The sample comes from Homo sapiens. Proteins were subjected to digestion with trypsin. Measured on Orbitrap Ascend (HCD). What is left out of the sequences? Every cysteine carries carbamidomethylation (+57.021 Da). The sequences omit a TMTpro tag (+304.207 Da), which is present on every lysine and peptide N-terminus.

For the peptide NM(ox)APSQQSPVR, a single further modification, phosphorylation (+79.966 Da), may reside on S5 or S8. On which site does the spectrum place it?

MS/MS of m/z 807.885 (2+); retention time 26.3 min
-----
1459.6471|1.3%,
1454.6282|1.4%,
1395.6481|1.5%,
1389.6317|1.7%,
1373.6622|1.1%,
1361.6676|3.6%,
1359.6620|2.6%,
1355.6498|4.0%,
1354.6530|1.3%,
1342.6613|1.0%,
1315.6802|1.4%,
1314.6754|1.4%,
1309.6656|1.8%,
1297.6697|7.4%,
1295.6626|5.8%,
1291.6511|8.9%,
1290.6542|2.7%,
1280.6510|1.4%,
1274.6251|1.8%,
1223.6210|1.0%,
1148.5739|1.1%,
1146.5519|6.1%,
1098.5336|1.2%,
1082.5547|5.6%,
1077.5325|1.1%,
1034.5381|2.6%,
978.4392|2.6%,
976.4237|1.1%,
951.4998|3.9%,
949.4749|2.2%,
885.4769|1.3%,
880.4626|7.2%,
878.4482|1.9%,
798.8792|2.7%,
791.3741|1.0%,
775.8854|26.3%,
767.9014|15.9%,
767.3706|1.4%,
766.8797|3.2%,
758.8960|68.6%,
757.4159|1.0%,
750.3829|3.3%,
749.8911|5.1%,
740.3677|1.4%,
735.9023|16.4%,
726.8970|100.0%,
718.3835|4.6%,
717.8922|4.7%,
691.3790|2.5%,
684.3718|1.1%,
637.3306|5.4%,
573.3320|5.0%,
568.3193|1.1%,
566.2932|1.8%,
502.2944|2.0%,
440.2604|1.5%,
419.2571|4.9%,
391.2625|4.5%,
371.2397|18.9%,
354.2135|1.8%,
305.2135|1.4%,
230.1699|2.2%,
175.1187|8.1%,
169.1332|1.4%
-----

The site of modification is S8; the peptide is NM(ox)APSQQS(ph)PVR. Putting the modification on S8 matches b_6+ at 949.4749 and b_7+ at 1077.5325; putting it on S5 does not.

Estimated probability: 99%
Matched peaks: 175.1187 is y_1+; 305.2135 is intact tag; 354.2135 is y_3-NH3+; 371.2397 is y_3+; 391.2625 is a_1+; 419.2571 is b_1+; 440.2604 is y_4-H3PO4+; 502.2944 is b_2-CH4SO+; 566.2932 is b_2+; 568.3193 is y_5-H3PO4+; 573.3320 is b_3-CH4SO+; 637.3306 is b_3+; 757.4159 is b_5-CH4SO+; 758.8960 is prec-H3PO4++; 775.8854 is prec-CH4SO++; 798.8792 is prec-H2O++; 880.4626 is y_8-H3PO4+; 885.4769 is b_6-CH4SO+; 949.4749 is b_6+; 951.4998 is y_9-H3PO4+; 978.4392 is y_8+; 1077.5325 is b_7+; 1098.5336 is y_10-H3PO4+; 1146.5519 is b_8-H3PO4+